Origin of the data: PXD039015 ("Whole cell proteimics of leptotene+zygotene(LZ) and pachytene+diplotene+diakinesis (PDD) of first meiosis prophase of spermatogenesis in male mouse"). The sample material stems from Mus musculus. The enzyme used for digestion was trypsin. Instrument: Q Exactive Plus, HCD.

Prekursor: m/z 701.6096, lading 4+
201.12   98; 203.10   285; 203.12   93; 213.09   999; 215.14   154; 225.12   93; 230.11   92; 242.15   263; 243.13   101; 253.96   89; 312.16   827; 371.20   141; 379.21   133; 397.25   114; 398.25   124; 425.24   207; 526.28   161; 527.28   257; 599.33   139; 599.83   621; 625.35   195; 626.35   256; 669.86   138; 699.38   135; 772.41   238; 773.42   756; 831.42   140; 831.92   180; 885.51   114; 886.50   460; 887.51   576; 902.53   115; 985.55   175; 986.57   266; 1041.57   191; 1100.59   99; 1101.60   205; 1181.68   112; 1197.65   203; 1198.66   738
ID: LQELTGSEGQVFMENVTQLLQSSHK - toss-up, 60%
Precursor neutral mass: 2802.409 Da
Fragment ions:
201.12   98 = unknown; 203.10   285 = unknown; 203.12   93 = unknown; 213.09   999 = unknown; 215.14   154 = unknown; 225.12   93 = b2-NH3; 230.11   92 = unknown; 242.15   263 = b2; 243.13   101 = unknown; 253.96   89 = unknown; 312.16   827 = unknown; 371.20   141 = b3; 379.21   133 = unknown; 397.25   114 = unknown; 398.25   124 = unknown; 425.24   207 = unknown; 526.28   161 = unknown; 527.28   257 = unknown; 599.33   139 = unknown; 599.83   621 = unknown; 625.35   195 = unknown; 626.35   256 = unknown; 669.86   138 = unknown; 699.38   135 = y6; 772.41   238 = unknown; 773.42   756 = unknown; 831.42   140 = y14 2+; 831.92   180 = y14 2+ 13C; 885.51   114 = unknown; 886.50   460 = unknown; 887.51   576 = unknown; 902.53   115 = unknown; 985.55   175 = unknown; 986.57   266 = unknown; 1041.57   191 = y9; 1100.59   99 = unknown; 1101.60   205 = unknown; 1181.68   112 = unknown; 1197.65   203 = unknown; 1198.66   738 = unknown